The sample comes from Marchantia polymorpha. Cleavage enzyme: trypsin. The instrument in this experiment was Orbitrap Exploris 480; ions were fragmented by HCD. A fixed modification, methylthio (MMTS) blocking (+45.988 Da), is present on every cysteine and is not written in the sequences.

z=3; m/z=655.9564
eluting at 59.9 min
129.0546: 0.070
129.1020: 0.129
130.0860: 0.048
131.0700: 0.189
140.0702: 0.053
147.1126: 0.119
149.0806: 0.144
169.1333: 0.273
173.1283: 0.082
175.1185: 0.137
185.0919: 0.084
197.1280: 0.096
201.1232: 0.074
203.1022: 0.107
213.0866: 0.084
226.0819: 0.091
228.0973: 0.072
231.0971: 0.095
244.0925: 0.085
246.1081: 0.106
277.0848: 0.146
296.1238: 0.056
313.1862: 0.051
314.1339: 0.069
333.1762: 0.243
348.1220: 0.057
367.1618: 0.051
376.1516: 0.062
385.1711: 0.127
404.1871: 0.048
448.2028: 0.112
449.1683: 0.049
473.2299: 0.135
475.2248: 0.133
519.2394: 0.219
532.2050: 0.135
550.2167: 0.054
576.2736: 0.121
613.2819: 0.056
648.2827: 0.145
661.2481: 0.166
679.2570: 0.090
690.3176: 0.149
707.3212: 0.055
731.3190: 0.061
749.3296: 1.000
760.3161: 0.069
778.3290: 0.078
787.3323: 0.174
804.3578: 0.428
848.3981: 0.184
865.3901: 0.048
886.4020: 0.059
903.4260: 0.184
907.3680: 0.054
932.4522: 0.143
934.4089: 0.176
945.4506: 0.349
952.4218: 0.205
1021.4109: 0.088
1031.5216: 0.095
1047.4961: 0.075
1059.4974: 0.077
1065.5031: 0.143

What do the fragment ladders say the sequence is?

The precursor sits at m/z 655.9564 with charge 3+, so the neutral mass is 1964.847 Da.

y series (read from the C-terminus; start 19.018, water plus a proton):
y1 147.1126: +128.0948 = K
y ion 333.1762: +186.0636 = perhaps W, or A + D, or E + G (order unknown)
y ion 448.2028: +115.0266 = D
y ion 519.2394: +71.0366 = A
y ion 648.2827: +129.0433 = E
y ion 749.3296: +101.0469 = T
y ion 848.3981: +99.0685 = V
y ion 945.4506: +97.0525 = P
y ion 1059.4974: +114.0468 = N
The last y ion falls 906.36 short of MH+, which corresponds to an unresolved gap

Start at 1.007 (a proton) and follow the b series from the N-terminus:
b2 231.0971: +230.0898 = perhaps E + T, or M + V (order unknown)
b ion 550.2167: +319.1196 = an unresolved gap
b ion 679.2570: +129.0403 = E
b ion 778.3290: +99.0720 = V
b ion 907.3680: +129.0390 = E
b ion 1021.4109: +114.0429 = N

From these steps alone: <gap 230.0898><gap 319.1196>EVENPVTEAD<gap 186.0636>K.

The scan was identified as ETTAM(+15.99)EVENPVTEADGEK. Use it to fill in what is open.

The gap of 230.0898 is ET, calculated 230.090.
The gap of 319.1196 is TAM(+15.99), calculated 319.120.
The gap of 186.0636 is GE, calculated 186.064.
Whole peptide: calculated 1964.852 Da, measured 1964.847.

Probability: 99%
Peak labels:
  129.10 y1-H2O
  130.09 y1-NH3
  147.11 y1
  169.13 internal-PV-CO
  173.13 internal-VT-CO
  197.13 internal-PV
  201.12 internal-VT
  203.10 a2
  213.09 b2-H2O
  226.08 internal-EN-H2O
  231.10 b2
  244.09 internal-EN
  277.08 internal-M(+15.99)E
  314.13 b3-H2O
  333.18 y3
  348.12 internal-AM(+15.99)E
  376.15 internal-M(+15.99)EV
  385.17 b4-H2O
  448.20 y4
  449.17 internal-TAM(+15.99)E
  473.23 y9(2+)
  519.24 y5
  532.21 b5-H2O
  550.22 b5
  613.28 internal-PVTEAD
  648.28 y6
  661.25 b6-H2O
  679.26 b6
  731.32 y7-H2O
  749.33 y7
  760.32 b7-H2O
  778.33 b7
  848.40 y8
  907.37 b8
  945.45 y9
  1021.41 b9
  1059.50 y10